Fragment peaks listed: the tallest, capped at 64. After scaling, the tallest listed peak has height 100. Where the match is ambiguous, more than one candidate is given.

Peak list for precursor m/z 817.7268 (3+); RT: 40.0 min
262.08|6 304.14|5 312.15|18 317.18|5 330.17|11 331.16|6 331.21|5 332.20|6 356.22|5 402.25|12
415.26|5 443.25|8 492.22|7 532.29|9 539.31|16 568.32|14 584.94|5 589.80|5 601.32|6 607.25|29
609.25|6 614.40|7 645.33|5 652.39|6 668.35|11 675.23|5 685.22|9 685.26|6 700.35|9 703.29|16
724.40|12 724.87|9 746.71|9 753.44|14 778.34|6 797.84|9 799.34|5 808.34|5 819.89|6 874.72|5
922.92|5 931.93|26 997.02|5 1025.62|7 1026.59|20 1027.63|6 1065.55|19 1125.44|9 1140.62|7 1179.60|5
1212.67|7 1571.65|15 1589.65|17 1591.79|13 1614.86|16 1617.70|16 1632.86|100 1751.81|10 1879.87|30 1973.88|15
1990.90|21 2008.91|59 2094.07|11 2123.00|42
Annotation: y3+ = 331.21 | y4+ = 402.25 | y5+ = 539.31 | y6+ = 652.39 | y7+ = 753.44 | y9++ = 532.29 | y10++ = 589.80 | y14+ = 1591.79 | y15+ = 1751.81 | y16+ = 1879.87 | y17+ = 2008.91 | b3+ = 330.17 | b4+ = 443.25 | b6+ = 700.35 | y16-NH3++ = 931.93 | y17-H2O+ = 1990.90 | b3-H2O+ = 312.15 | a4+ = 415.26 | LIE internal = 356.22
Best match: DTLIEQC[Carbamidomethyl]EQGVDYFTIHAGVR - high
Precursor mass error: +2.0 ppm
Explained intensity: 34%
Cleavages seen: 12 of 20
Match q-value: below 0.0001
Order taken from the database: D1-L3, E8-V11, Y13-F14, G19-R21

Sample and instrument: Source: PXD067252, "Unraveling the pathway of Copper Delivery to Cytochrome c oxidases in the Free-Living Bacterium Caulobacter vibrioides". The sample comes from Caulobacter vibrioides NA1000. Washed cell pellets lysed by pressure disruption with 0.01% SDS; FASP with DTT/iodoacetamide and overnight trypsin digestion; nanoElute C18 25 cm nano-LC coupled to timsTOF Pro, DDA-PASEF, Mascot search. Sample conditions: strain: NA1000; material: whole cells. The peptides come from proteins digested with trypsin. The instrument used was timsTOF Pro.